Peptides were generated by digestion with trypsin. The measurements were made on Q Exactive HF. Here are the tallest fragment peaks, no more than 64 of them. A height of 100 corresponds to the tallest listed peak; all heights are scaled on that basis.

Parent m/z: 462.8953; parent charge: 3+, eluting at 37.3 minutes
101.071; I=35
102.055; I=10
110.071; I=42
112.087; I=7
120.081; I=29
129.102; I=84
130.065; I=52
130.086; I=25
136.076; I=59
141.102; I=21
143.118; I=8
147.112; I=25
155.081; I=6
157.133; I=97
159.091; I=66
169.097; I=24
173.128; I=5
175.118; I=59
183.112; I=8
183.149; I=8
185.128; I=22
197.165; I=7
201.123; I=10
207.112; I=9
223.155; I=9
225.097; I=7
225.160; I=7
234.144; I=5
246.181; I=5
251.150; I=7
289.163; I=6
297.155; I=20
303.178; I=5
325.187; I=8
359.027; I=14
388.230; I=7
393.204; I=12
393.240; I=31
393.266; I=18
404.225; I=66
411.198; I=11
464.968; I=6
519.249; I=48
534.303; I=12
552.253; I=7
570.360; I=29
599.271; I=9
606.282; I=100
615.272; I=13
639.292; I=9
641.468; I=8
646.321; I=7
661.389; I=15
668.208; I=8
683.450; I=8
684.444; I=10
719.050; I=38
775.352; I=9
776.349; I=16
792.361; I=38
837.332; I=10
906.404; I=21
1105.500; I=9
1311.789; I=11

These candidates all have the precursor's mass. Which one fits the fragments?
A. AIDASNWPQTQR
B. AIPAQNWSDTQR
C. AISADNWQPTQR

It's B: AIPAQNWSDTQR.

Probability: 99%
Peaks accounted for: 101.071 is imm Q | 112.087 is imm R-NH3 | 157.133 is a2 | 159.091 is imm W | 175.118 is y1 | 185.128 is b2 | 297.155 is int. PAQ | 303.178 is y2 | 404.225 is y3 | 411.198 is int. PAQN | 519.249 is y4 | 606.282 is y5 | 792.361 is y6 | 906.404 is y7 | 1105.500 is y9